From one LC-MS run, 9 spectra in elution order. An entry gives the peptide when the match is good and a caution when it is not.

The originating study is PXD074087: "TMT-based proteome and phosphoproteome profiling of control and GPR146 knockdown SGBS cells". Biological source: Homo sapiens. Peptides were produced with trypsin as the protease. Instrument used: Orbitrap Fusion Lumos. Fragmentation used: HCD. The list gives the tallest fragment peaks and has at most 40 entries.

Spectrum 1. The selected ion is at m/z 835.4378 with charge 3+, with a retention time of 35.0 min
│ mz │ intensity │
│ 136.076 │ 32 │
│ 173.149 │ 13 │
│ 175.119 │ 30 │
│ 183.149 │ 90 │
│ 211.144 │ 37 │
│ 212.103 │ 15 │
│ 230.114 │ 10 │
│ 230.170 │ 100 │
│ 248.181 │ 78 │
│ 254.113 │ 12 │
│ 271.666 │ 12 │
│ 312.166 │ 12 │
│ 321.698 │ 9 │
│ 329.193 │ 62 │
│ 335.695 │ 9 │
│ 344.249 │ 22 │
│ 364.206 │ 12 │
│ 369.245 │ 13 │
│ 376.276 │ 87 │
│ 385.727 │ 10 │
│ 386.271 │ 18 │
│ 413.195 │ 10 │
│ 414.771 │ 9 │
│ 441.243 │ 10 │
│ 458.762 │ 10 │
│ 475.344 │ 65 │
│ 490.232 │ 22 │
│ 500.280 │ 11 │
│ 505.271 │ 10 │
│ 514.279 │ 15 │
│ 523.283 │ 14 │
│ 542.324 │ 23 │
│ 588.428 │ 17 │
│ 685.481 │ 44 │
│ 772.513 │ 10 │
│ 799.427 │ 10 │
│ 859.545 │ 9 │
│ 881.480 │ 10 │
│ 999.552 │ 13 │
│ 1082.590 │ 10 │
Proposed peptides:
- (tmt)-RSS(ph)QGATQM(ox)PLYSSPIVK(tmt): 70%
- (tmt)-RS(ph)SQGATQM(ox)PLYSSPIVK(tmt): 30%
Protein: Hormone-sensitive lipase (LIPE, Q05469)
Observed mass: 2503.292 Da
Assignments for the leading candidate: {"230.170": "tag ion", "376.276": "y1", "475.344": "y2", "685.481": "y4", "136.076": "immonium Y", "542.324": "b3-H3PO4", "490.232": "b7-H2O++", "386.271": "b1", "588.428": "y3", "514.279": "b8-H3PO4++", "212.103": "internal-GAT-H2O", "271.666": "b3-H3PO4++", "364.206": "b5-H3PO4++", "230.114": "internal-GAT", "772.513": "y5", "413.195": "b5++", "859.545": "y6", "335.695": "b4-H3PO4++"}

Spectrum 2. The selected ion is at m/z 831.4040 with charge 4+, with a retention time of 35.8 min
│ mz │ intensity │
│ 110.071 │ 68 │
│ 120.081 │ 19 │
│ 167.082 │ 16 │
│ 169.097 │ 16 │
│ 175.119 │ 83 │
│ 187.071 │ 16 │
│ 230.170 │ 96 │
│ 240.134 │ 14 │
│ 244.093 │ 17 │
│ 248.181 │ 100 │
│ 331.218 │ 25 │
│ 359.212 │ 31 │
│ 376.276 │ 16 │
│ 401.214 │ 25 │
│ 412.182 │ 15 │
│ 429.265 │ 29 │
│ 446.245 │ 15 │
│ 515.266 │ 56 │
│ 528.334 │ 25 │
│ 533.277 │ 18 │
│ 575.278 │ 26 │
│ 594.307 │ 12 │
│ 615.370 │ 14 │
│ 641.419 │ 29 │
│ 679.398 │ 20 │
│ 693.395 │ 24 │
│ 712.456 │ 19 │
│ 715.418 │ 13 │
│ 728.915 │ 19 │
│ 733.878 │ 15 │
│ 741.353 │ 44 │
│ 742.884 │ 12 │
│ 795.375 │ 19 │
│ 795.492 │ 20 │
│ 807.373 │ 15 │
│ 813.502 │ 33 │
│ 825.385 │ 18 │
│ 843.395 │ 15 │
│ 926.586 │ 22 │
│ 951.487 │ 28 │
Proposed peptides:
- (tmt)-AQVLATIHGHAGAFPAAGDAGEGAPGGGSS(ph)PER: 75%
- (tmt)-AQVLATIHGHAGAFPAAGDAGEGAPGGGS(ph)SPER: 15%
Protein: Proline and serine-rich protein 2 (PROSER2, Q86WR7)
Observed mass: 3321.587 Da
Assignments for the leading candidate: {"230.170": "tag ion", "175.119": "y1", "110.071": "immonium H", "813.502": "b6", "641.419": "b4", "429.265": "b2", "528.334": "b3", "401.214": "y3", "693.395": "b12++", "926.586": "b7", "795.492": "b6-H2O", "120.081": "immonium F", "712.456": "b5", "728.915": "b13++", "825.385": "y9-H3PO4", "244.093": "internal-AGD", "412.182": "internal-PAAGD", "240.134": "internal-PAA"}

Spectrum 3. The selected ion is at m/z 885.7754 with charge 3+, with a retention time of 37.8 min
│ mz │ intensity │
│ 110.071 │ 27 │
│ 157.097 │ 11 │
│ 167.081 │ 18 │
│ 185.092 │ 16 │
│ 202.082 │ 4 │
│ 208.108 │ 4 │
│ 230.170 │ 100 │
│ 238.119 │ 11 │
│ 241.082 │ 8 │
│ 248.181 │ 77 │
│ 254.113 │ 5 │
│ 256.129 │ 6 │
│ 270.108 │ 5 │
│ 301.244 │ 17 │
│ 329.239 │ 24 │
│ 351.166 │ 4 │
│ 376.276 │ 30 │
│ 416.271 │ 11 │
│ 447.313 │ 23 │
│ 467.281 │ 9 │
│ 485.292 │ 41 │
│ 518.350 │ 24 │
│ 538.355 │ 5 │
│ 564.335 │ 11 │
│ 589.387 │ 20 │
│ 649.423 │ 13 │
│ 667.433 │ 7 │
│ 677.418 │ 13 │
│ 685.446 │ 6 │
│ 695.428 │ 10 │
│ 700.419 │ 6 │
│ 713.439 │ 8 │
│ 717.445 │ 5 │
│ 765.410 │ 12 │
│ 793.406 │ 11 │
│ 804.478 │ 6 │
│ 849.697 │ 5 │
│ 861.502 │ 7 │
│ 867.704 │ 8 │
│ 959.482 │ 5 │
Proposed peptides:
- (tmt)-VSS(ph)PLPSPSAM(ox)TDAANSQAAAK(tmt): 85%
Cleavages seen: 9 of 21
Protein: Transcriptional repressor p66-beta (GATAD2B, Q8WXI9)
Observed mass: 2654.304 Da
Assignments: {"230.170": "tag ion", "485.292": "b3-H3PO4", "376.276": "y1", "329.239": "b1", "518.350": "y3", "447.313": "y2", "589.387": "y4", "301.244": "a1", "765.410": "a5", "416.271": "b2", "793.406": "b5", "238.119": "internal-PSA-H2O", "695.428": "b5-H3PO4", "804.478": "y6", "700.419": "y5-NH3", "256.129": "internal-PSA", "717.445": "y5", "959.482": "b7-H2O"}

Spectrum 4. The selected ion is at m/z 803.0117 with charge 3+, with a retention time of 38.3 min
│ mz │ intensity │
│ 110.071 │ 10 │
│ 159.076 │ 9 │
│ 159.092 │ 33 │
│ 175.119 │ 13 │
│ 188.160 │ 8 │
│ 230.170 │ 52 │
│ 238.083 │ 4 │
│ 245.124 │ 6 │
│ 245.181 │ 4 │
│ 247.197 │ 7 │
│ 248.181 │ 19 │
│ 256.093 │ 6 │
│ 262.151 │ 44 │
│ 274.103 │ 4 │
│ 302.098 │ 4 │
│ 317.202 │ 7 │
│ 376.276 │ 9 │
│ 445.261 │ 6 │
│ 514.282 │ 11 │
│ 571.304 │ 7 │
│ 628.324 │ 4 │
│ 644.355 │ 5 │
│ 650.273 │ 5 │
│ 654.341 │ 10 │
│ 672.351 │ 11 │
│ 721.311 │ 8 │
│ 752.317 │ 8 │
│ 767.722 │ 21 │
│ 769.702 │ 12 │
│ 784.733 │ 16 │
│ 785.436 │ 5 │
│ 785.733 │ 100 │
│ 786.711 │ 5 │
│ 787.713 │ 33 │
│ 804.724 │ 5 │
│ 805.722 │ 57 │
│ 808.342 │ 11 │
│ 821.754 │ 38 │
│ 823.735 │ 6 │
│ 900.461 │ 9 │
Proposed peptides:
- (tmt)-SQS(ph)GTLDGESAAWSASGEDSR: 95%
Cleavages seen: 7 of 20
Protein: Tuberin (TSC2, P49815)
Observed mass: 2406.013 Da
Assignments: {"230.170": "tag ion", "262.151": "y2", "159.092": "immonium W", "175.119": "y1", "672.351": "b5-H3PO4", "514.282": "b3-H3PO4", "808.342": "y8", "900.461": "b7-H3PO4", "752.317": "b5-H2O", "721.311": "y7", "317.202": "b1", "571.304": "b4-H3PO4", "445.261": "b2", "256.093": "internal-GES-H2O", "245.124": "y2-NH3", "785.436": "b6-H3PO4", "650.273": "y6", "274.103": "internal-GES", "302.098": "internal-DGE"}

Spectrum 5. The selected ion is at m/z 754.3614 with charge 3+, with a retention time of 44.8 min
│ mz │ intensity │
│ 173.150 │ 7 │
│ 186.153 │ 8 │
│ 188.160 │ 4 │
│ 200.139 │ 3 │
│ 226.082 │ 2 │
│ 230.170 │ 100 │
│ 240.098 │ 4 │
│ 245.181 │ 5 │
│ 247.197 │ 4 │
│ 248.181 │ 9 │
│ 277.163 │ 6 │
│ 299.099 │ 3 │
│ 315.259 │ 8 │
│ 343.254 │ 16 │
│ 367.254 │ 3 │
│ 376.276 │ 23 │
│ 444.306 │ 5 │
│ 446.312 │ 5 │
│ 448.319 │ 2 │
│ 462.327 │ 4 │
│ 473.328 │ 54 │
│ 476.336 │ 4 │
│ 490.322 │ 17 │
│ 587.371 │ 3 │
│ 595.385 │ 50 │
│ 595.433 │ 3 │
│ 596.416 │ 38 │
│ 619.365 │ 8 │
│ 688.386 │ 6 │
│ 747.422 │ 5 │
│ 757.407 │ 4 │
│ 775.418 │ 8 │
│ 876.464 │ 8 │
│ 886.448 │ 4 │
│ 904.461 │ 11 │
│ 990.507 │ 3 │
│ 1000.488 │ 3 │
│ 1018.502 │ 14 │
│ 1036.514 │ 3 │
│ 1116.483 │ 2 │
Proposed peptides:
- (tmt)-LFES(ph)SENIEDSNNPK(tmt): 70%
- (tmt)-LFESS(ph)ENIEDSNNPK(tmt): 30%
Protein: Protein EVI2B (EVI2B, P34910)
Observed mass: 2260.062 Da
Assignments for the leading candidate: {"230.170": "tag ion", "473.328": "y2", "376.276": "y1", "490.322": "b2", "343.254": "b1", "1018.502": "b7-H3PO4", "904.461": "b6-H3PO4", "315.259": "a1", "619.365": "b3", "775.418": "b5-H3PO4", "688.386": "b4-H3PO4", "462.327": "a2", "886.448": "y6-NH3", "587.371": "y3", "1116.483": "b7"}

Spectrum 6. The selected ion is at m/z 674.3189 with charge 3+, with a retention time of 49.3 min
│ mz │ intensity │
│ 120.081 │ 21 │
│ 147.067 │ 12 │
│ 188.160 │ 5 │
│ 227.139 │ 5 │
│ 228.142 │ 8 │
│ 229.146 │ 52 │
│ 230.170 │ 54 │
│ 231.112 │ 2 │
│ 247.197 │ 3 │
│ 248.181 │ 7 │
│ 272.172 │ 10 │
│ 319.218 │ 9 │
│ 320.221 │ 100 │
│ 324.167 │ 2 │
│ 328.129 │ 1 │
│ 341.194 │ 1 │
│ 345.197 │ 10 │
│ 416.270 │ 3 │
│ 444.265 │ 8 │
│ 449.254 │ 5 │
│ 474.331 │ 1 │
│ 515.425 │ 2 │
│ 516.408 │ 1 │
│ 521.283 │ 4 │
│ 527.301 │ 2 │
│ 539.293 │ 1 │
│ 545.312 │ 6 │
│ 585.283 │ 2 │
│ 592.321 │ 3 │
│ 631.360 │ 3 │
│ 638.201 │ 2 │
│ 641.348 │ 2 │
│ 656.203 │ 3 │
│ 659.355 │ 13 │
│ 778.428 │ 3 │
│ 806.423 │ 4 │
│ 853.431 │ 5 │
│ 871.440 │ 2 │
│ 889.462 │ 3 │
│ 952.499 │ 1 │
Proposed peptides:
- (tmt)-DVTNFTVGGFAPM(ox)S(ph)PR: 98%
Cleavages seen: 6 of 15
Protein: Transcription elongation factor SPT5 (SUPT5H, O00267)
Observed mass: 2019.935 Da
Assignments: {"230.170": "tag ion", "120.081": "immonium F", "659.355": "b4", "345.197": "b1", "272.172": "y2", "444.265": "b2", "545.312": "b3", "806.423": "b5", "889.462": "b6-H2O", "631.360": "a4", "778.428": "a5", "416.270": "a2", "585.283": "y5-H3PO4", "527.301": "b3-H2O", "641.348": "b4-H2O", "341.194": "y3-H3PO4"}

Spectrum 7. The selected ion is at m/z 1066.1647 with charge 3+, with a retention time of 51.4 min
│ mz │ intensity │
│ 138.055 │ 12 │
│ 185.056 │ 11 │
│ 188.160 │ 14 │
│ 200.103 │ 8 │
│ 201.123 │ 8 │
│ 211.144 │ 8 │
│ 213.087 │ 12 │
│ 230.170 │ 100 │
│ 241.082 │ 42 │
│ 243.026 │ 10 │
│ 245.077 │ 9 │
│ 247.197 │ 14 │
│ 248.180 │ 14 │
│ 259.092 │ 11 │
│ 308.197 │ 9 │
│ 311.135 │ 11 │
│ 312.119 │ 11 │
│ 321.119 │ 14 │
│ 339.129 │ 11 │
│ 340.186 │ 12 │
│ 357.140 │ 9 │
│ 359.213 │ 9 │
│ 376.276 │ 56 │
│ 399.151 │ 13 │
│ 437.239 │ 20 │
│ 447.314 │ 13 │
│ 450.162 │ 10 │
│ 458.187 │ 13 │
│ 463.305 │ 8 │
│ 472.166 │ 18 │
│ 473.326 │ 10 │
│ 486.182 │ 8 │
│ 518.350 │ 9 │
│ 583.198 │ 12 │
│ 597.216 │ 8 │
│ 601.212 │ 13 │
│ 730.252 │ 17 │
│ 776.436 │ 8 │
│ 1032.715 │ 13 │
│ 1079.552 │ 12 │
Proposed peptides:
- (ac)-SEAS(ph)SEDLVPPLEAGAAPYREEEEAAK(tmt): 35%
- (ac)-S(ph)EASSEDLVPPLEAGAAPYREEEEAAK(tmt): 35%
- (ac)-SEASS(ph)EDLVPPLEAGAAPYREEEEAAK(tmt): 15%
- (ac)-SEASSEDLVPPLEAGAAPY(ph)REEEEAAK(tmt): 5%
Protein: Tumor necrosis factor alpha-induced protein 2 (TNFAIP2, Q03169)
Observed mass: 3195.472 Da
Assignments for the leading candidate: {"230.170": "tag ion", "376.276": "y1", "241.082": "b2-H2O", "437.239": "internal-PPLE", "730.252": "b7-H3PO4", "399.151": "b4-H3PO4", "447.314": "y2", "340.186": "internal-PLE", "312.119": "b3-H2O", "259.092": "b2", "518.350": "y3", "308.197": "internal-PPL", "486.182": "b5-H3PO4", "200.103": "internal-AGA", "776.436": "y5"}

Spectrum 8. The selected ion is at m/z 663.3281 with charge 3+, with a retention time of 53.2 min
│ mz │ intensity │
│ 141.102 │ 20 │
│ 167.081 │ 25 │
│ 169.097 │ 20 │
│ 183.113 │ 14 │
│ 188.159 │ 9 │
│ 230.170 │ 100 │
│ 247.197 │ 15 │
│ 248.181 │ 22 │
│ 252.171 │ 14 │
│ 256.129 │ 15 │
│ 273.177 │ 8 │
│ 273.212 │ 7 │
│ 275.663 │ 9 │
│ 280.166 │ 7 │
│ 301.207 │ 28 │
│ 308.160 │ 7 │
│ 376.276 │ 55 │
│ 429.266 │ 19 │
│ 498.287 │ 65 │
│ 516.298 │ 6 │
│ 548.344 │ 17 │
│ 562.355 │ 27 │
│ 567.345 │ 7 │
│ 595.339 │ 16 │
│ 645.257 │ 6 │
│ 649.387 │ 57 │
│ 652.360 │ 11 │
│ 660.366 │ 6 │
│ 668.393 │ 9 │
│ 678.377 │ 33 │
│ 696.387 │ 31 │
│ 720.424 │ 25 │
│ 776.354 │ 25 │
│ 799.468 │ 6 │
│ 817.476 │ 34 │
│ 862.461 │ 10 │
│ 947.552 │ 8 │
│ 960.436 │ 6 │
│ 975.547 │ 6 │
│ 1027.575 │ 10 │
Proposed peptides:
- (tmt)-AQS(ph)PTPS(ph)LPASWK(tmt): 70%
- (tmt)-AQSPT(ph)PS(ph)LPASWK(tmt): 15%
- (tmt)-AQS(ph)PT(ph)PSLPASWK(tmt): 10%
Protein: Synaptopodin-2 (SYNPO2, Q9UMS6)
Observed mass: 1986.962 Da
Assignments for the leading candidate: {"230.170": "tag ion", "498.287": "b3-H3PO4", "649.387": "y3", "376.276": "y1", "817.476": "y5", "696.387": "b5-H3PO4", "301.207": "b1", "562.355": "y2", "776.354": "b5-H2O", "720.424": "y4", "141.102": "internal-PA-CO", "169.097": "internal-PA", "429.266": "b2", "595.339": "b4-H3PO4", "256.129": "internal-PAS", "273.212": "a1", "799.468": "y5-H2O", "960.436": "b7-H3PO4"}

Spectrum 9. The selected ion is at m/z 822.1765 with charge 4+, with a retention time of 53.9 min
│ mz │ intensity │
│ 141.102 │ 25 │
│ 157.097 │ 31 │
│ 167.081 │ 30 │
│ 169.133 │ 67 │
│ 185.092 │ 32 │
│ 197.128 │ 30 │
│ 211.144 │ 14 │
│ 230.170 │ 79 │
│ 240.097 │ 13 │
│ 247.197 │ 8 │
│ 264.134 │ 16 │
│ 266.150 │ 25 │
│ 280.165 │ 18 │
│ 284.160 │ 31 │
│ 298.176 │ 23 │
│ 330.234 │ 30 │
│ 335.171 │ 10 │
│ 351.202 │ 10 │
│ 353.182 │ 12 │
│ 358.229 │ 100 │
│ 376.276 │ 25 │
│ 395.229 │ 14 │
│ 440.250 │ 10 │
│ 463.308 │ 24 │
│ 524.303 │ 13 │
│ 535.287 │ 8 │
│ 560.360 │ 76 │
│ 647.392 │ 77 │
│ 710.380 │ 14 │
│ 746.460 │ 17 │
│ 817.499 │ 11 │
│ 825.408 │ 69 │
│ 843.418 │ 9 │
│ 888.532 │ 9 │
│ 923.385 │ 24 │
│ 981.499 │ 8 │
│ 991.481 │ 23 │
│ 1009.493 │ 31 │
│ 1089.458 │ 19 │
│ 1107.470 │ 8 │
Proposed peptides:
- (tmt)-QPS(ph)WDPSPVSSTVPAPSPLSAAAVSPSK(tmt): 90%
Cleavages seen: 10 of 27
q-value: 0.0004
Protein: Reticulon-4 (RTN4, Q9NQC3)
Observed mass: 3284.677 Da
Assignments: {"358.229": "b1", "230.170": "tag ion", "647.392": "y4", "560.360": "y3", "825.408": "b5-H3PO4", "169.133": "internal-PV-CO", "185.092": "internal-PS", "157.097": "internal-PS-CO", "1009.493": "b7-H3PO4", "284.160": "internal-SPV", "330.234": "a1", "197.128": "internal-PV", "167.081": "internal-PS-H2O", "376.276": "y1", "266.150": "internal-PAP", "923.385": "b5", "463.308": "y2", "298.176": "internal-TVP", "1089.458": "b7-H2O", "280.165": "internal-TVP-H2O", "746.460": "y5", "395.229": "internal-PSPL", "710.380": "b4-H3PO4", "211.144": "internal-PL", "524.303": "b3-H3PO4", "353.182": "internal-PAPS", "817.499": "y6", "440.250": "internal-PLSAA", "888.532": "y7", "1107.470": "b7"}